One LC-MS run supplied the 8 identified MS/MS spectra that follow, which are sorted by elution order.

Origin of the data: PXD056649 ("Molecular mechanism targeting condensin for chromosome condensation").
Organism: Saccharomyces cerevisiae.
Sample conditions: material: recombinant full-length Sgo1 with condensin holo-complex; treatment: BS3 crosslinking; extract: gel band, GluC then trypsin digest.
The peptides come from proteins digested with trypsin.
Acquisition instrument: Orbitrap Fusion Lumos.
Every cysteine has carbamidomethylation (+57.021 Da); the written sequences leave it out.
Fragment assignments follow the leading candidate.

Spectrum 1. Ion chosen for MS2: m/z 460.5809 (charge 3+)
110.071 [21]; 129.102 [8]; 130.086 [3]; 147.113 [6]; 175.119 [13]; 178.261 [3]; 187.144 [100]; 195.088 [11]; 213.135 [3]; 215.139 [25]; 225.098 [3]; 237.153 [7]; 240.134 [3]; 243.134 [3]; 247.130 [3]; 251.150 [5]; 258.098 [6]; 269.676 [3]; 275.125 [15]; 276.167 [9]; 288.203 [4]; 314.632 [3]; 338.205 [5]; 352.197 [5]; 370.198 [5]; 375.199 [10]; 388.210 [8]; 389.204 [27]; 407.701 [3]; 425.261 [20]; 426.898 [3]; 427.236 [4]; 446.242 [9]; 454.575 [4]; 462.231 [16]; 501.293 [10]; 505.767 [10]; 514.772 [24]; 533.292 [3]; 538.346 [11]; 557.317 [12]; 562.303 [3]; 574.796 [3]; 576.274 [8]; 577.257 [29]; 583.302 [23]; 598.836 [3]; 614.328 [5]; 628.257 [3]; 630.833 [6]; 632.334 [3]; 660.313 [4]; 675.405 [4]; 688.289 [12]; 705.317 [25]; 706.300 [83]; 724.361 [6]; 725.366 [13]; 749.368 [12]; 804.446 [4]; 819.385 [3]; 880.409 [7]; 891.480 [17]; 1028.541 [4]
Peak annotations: Imm-H 110.07, y1 175.12, a2 187.14, y3²⁺ 213.14, b2 215.14, int HS 225.10, int HH-CO 247.13, int IH 251.15, y4²⁺ 269.68, int HH 275.13, y2 288.20, y5²⁺ 338.21, b3 352.20, int IHH 388.21, y9³⁺ 389.20, y3 425.26, y10³⁺ 426.90, y10³⁺ iso1 427.24, y7²⁺ 446.24, prec-H2O³⁺ 454.58, int HIHL 501.29, y8-H2O²⁺ 505.77, y8²⁺ 514.77, y4 538.35, y9²⁺ 583.30, y10-H2O²⁺ 630.83, y5 675.41, y6 804.45, y7 891.48, y8 1028.54
ID: TIHHSEHIHLR
Confidence in the match: 99%
Theoretical neutral mass: 1378.7218 Da
Matched intensity: 54%
Measured neutral mass: 1378.721 Da
Order taken from the database: none

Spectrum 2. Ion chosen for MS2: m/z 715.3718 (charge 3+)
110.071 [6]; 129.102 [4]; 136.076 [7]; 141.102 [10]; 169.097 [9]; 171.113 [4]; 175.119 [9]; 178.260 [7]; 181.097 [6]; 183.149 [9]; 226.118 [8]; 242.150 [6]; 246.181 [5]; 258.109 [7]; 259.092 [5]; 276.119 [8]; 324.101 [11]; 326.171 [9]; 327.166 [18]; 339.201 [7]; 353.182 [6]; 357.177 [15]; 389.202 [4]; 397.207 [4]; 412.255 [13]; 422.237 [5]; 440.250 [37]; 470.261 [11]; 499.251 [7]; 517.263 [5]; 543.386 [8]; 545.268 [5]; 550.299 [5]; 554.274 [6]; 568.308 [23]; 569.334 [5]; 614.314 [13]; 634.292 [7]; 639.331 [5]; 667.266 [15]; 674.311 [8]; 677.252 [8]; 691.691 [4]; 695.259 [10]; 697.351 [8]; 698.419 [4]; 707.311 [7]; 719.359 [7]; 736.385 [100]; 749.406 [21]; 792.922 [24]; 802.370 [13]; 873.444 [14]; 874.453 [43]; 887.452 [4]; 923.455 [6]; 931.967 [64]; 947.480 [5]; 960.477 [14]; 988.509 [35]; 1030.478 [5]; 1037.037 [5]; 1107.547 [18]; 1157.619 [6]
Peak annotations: Imm-H 110.07, Imm-Y 136.08, a2 141.10, b2 169.10, y1 175.12, int PID 326.17, b4 397.21, int PLPN 422.24, b12-NH3²⁺ 639.33, y18³⁺ 691.69, y6-NH3 719.36, y6 736.39, y13²⁺ 749.41, y14²⁺ 792.92, y15²⁺ 874.45, y16-NH3²⁺ 923.46, y16²⁺ 931.97, y8 947.48, y17²⁺ 988.51, y18²⁺ 1037.04, y10 1157.62
ID: APIDYSPSRPLPNNHNPVR
Confidence in the match: 99%
Theoretical neutral mass: 2143.0923 Da
Matched intensity: 49%
Measured neutral mass: 2143.094 Da
Order taken from the database: P7-R9, P10-L11, P12-N13, N14-V18

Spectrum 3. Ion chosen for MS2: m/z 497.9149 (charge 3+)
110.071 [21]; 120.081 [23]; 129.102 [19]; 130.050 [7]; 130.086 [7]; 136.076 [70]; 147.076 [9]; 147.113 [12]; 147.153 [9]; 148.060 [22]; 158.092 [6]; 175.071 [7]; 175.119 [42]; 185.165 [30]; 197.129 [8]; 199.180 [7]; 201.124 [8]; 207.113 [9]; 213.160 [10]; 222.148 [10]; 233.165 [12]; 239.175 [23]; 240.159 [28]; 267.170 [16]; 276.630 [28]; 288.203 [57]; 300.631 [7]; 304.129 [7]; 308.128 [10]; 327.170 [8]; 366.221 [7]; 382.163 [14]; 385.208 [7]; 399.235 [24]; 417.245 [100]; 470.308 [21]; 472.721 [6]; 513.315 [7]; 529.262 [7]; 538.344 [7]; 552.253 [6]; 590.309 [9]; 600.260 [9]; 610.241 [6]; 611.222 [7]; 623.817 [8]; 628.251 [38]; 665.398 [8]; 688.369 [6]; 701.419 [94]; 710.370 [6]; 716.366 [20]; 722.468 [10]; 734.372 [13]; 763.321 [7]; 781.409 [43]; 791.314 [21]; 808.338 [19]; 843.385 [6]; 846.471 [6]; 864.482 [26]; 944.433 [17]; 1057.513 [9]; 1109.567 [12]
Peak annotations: Imm-H 110.07, Imm-F 120.08, y1-H2O 129.10, y1-NH3 130.09, a2 147.08, y1 147.11, b2 175.07, b3-H2O 304.13, y8²⁺ 472.72, y9²⁺ 529.26, y7 843.39, y8 944.43, y9 1057.51
ID: SSFLLTDEHEVSK
Confidence in the match: 90%
Theoretical neutral mass: 1490.7253 Da
Matched intensity: 13%
Measured neutral mass: 1490.723 Da
Order taken from the database: F3-L4, D7-S12

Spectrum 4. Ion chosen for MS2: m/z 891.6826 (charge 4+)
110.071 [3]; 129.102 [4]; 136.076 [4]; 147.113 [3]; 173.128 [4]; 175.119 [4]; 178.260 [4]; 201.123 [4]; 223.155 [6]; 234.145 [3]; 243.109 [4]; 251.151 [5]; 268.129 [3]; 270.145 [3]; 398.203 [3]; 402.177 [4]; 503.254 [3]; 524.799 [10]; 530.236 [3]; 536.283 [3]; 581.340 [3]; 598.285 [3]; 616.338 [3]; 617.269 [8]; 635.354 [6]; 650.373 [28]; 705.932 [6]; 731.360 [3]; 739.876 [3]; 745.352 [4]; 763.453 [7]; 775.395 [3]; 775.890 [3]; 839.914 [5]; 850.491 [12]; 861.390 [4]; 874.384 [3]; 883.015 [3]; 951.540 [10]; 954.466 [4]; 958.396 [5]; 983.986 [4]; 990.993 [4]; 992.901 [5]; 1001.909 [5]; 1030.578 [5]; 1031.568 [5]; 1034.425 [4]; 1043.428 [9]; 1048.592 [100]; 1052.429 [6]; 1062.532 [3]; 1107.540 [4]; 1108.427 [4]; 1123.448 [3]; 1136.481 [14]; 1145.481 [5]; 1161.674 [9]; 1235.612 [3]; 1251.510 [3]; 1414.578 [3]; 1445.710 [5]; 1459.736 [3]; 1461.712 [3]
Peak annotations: Imm-H 110.07, Imm-Y 136.08, int TV-CO 173.13, y1 175.12, int TV 201.12, int IH-CO 223.16, int IH 251.15, b3 402.18, y9²⁺ 524.80, b4 530.24, y10²⁺ 581.34, b5 617.27, y5 650.37, y6 763.45, y7 850.49, b7 861.39, y8 951.54, b15²⁺ 958.40, b16-H2O²⁺ 992.90, b16²⁺ 1001.91, y9-H2O 1030.58, y9-NH3 1031.57, b17-H2O²⁺ 1043.43, y9 1048.59, b17²⁺ 1052.43, b9 1123.45, b19-H2O²⁺ 1136.48, b19²⁺ 1145.48, y10 1161.67, b10 1251.51, b11 1414.58
ID: TYHQSPFM[+15.9949]DQYKEEDSTVSILPTSLPQIHR
Confidence in the match: 99%
Theoretical neutral mass: 3562.7038 Da
Matched intensity: 71%
Measured neutral mass: 3562.701 Da
Order taken from the database: T1-H3, P6-F7, M8-D9, K12-D15, V18-S19, P26-H29

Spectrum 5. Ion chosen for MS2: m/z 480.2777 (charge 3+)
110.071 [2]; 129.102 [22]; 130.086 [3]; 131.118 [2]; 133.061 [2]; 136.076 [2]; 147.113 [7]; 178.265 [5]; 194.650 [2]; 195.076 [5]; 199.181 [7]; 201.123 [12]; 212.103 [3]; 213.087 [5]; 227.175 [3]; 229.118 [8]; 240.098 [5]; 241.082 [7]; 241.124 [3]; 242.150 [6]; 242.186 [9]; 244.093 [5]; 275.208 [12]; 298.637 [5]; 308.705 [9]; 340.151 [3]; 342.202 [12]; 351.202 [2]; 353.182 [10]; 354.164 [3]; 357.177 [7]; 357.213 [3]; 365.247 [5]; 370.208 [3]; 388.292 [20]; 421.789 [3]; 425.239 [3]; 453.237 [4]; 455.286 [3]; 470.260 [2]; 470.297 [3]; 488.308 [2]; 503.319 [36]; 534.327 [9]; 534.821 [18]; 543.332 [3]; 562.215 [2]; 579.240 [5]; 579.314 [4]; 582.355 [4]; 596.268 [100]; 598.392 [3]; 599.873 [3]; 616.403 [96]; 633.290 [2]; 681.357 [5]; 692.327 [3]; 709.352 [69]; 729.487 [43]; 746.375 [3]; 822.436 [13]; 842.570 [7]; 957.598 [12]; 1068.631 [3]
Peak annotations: y1-H2O 129.10, y1-NH3 130.09, y1 147.11, y3²⁺ 194.65, int LI-CO 199.18, int DL-CO 201.12, a2 213.09, int LI 227.18, int DL 229.12, b2 241.08, int LQ 242.15, int LK 242.19, int QD 244.09, y2 275.21, y5²⁺ 308.71, int DLI 342.20, b3 354.16, int LQD 357.18, int DLK 357.21, y6²⁺ 365.25, y3 388.29, y7²⁺ 421.79, int DLIL 455.29, int LQDL 470.26, y8-H2O²⁺ 470.30, y4 503.32, y9-H2O²⁺ 534.33, y9-NH3²⁺ 534.82, y9²⁺ 543.33, b5-H2O 579.24, y5-H2O 598.39, y10²⁺ 599.87, y5 616.40, b6-H2O 692.33, y6 729.49, y7 842.57, y8 957.60, y9-NH3 1068.63
ID: [-17.0265]-QELQDLILDLKK
Confidence in the match: 99%
Theoretical neutral mass: 1437.8079 Da
Matched intensity: 61%
Measured neutral mass: 1437.811 Da
Order taken from the database: Q1-E2

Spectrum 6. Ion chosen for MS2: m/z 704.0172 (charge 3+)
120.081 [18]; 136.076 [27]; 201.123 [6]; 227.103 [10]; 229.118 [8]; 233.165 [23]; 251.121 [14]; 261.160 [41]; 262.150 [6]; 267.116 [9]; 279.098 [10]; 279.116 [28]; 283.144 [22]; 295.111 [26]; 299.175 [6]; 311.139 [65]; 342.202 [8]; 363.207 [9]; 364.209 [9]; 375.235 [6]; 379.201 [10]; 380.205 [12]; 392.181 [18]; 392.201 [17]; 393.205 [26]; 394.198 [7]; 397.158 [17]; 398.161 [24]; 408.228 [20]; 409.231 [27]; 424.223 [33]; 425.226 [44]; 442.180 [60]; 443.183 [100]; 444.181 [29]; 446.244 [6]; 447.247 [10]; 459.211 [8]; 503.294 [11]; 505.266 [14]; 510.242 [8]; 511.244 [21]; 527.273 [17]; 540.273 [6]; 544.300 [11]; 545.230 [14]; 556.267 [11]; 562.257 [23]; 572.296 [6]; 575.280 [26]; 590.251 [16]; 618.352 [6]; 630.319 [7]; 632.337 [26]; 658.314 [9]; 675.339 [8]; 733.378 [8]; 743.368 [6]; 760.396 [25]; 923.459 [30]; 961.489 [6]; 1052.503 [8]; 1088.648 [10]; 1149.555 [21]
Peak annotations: Imm-Y 136.08, y2 262.15, b2 279.10, int DLL 342.20, y3 375.24, b3 392.18, y4 503.29, b4 505.27, y9²⁺ 575.28, b5 618.35, y5 632.34, b6 733.38, y6-NH3 743.37, y6 760.40, y7 923.46, b8 961.49, y8 1052.50, y9 1149.56
ID: YDLLIDLDPEYQEQISR
Confidence in the match: 99%
Theoretical neutral mass: 2109.0266 Da
Matched intensity: 22%
Measured neutral mass: 2109.030 Da
Order taken from the database: Y1-D2, L7-D8, S16-R17

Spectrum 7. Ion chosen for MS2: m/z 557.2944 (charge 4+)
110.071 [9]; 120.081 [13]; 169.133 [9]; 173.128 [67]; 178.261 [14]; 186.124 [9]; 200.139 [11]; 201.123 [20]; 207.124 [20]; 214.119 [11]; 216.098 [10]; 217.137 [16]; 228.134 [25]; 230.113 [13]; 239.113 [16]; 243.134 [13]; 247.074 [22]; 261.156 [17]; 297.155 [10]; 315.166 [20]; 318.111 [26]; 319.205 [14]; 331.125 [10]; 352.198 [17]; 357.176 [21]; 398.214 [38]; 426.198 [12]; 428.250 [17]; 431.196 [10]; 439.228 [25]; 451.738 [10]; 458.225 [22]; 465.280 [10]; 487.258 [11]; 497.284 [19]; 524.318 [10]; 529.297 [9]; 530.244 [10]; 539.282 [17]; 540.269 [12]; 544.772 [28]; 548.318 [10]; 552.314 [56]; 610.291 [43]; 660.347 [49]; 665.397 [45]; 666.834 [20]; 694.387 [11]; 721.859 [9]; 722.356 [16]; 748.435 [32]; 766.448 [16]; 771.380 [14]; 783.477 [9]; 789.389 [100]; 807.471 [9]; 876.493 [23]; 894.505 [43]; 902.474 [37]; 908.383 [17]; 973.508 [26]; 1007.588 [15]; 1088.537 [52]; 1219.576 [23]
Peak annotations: Imm-H 110.07, a2 173.13, b2 201.12, int TQ 230.11, int TH 239.11, int IE 243.13, int MD 247.07, y2 261.16, int MDA 318.11, int ITH 352.20, y3 398.21, int IMDA 431.20, b4 439.23, y7²⁺ 451.74, int ITHI 465.28, y8²⁺ 487.26, y4 497.28, a5 524.32, y9²⁺ 544.77, b5 552.31, y10²⁺ 610.29, y5 660.35, b6 665.40, y11²⁺ 666.83, y12-H2O²⁺ 721.86, y12-NH3²⁺ 722.36, b7-H2O 748.44, b7 766.45, y6-H2O 771.38, y6 789.39, b8-H2O 876.49, b8 894.51, y7 902.47, y8 973.51, b9 1007.59, y9 1088.54, y10 1219.58
ID: SITHIITQIMDAIEYVHNK
Confidence in the match: 99%
Theoretical neutral mass: 2225.1514 Da
Matched intensity: 73%
Measured neutral mass: 2225.148 Da
Order taken from the database: S1-I2, T3-H4, N18-K19

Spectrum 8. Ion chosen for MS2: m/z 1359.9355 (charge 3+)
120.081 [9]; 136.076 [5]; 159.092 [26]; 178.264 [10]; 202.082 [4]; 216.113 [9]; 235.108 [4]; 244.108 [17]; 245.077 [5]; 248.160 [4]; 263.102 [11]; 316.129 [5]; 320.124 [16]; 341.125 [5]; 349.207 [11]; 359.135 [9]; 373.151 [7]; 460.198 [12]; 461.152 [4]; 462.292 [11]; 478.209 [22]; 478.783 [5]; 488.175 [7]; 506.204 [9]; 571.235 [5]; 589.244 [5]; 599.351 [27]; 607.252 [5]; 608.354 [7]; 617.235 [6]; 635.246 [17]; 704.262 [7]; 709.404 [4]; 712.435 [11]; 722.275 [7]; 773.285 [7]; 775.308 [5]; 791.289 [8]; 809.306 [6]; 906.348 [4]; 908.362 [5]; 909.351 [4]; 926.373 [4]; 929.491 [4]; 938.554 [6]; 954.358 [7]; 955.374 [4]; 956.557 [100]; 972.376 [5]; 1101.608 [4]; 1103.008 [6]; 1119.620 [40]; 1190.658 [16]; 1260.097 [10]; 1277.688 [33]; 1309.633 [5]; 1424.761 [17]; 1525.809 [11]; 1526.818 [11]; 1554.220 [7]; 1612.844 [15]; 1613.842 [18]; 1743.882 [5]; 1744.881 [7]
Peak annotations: Imm-F 120.08, Imm-Y 136.08, Imm-W 159.09, int SN 202.08, int GW-CO 216.11, a2 235.11, int GW 244.11, int ED 245.08, y2 248.16, b2 263.10, int WE 316.13, b3 320.12, y3 349.21, int DGW 359.14, int GWE 373.15, int SEDE 461.15, y4 462.29, a4 478.21, y8²⁺ 478.78, int DGWE 488.18, b4 506.20, y5 599.35, a5 607.25, int PFLHL 608.35, b5-H2O 617.24, b5 635.25, b6-H2O 704.26, int PFLHLT 709.40, y6 712.44, b6 722.28, b7 809.31, y8-H2O 938.55, b8-H2O 954.36, y8 956.56, b8 972.38, y9-H2O 1101.61, y9 1119.62, y10 1190.66, y11 1277.69, y12 1424.76, y13 1525.81, y13 iso1 1526.82, y14 1612.84, y14 iso1 1613.84, y15 1743.88, y15 iso1 1744.88
ID: FDGWESSYGDDTTVSNISEDEMSTFSAYPFLHLTTK
Confidence in the match: 99%
Theoretical neutral mass: 4076.7786 Da
Matched intensity: 84%
Measured neutral mass: 4076.785 Da
Order taken from the database: F1-D2, G9-E21, P29-F30, T35-K36